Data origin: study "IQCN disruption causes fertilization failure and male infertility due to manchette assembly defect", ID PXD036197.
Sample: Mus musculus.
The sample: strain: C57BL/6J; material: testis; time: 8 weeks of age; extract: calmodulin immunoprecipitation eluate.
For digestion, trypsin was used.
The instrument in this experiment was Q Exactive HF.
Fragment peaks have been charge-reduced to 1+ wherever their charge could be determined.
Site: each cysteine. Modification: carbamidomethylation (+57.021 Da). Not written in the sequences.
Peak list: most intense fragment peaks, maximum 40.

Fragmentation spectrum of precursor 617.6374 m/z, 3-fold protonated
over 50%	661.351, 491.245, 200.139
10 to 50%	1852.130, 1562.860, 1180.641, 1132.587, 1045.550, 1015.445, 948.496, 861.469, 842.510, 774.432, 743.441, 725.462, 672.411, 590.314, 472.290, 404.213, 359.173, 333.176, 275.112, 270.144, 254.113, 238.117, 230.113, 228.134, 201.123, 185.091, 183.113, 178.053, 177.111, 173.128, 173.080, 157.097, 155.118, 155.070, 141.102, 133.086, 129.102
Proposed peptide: NIMMTQSPSSLAVSAGEK [almost certain, 99%]
Mods: none
Calculated mass: 1849.8914 Da
Matched intensity: 61%
Backbone bonds with an ion: 12 of 17
Protein: Immunoglobulin kappa chain variable 8-27 (Igkv8-27, A0A0G2JF28)
Position in protein: 21-38
Protein's organism: Mus musculus
Measured neutral mass: 1849.890 Da
Stretches of unproven order: N1-I2, M4-Q6, G16-K18
Peaks accounted for: a2 200.139; y7 661.351; y5 491.245; y6 590.314; b2 228.134; y11 1045.550; internal SL-H2O 183.113; b3 359.173; y4 404.213; y9 861.469; internal SL-CO 173.128; y8 774.432; y10 948.496; internal SP-CO 157.097; y3 333.176; internal SL 201.123; internal SP 185.091; y12 1132.587; internal TQ 230.113; y1-H2O 129.102